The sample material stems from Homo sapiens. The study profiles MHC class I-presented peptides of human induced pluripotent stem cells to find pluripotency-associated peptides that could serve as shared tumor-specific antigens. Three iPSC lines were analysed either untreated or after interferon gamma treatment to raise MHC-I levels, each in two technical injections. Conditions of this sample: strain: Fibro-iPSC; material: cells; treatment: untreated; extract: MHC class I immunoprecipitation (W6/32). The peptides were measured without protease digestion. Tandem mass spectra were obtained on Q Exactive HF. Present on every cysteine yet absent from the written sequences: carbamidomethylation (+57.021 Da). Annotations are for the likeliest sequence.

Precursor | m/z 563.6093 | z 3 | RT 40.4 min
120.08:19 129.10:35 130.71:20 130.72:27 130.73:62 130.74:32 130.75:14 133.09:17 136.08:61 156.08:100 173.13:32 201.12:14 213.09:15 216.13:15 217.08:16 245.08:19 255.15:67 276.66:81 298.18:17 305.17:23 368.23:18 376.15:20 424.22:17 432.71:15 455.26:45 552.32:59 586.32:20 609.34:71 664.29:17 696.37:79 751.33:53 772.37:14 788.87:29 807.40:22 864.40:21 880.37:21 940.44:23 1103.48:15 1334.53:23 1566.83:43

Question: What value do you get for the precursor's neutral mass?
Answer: It comes to 1687.806 Da, via (m/z − 1.00728) × 3.

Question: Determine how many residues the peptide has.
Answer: Length: 15 residues.

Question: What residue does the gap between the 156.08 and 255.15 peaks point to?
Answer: Spacing 99.07 -> valine (V), residue mass 99.07.

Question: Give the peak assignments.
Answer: 136.08 is immonium Y, 156.08 is y(1)+, 173.13 is a(2)+, 201.12 is b(2)+, 216.13 is int. SK, 217.08 is int. ES, 245.08 is int. DE, 255.15 is y(2)+, 276.66 is y(5)++, 298.18 is int. PSI, 305.17 is y(6)++, 368.23 is y(3)+, 432.71 is b(7)++, 455.26 is y(4)+, 552.32 is y(5)+, 586.32 is b(5)+, 609.34 is y(6)+, 696.37 is y(7)+, 807.40 is y(8)-H2O+, 940.44 is y(9)+

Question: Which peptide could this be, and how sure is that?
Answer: ISKQEYDESGPSIVH (very high, 99%)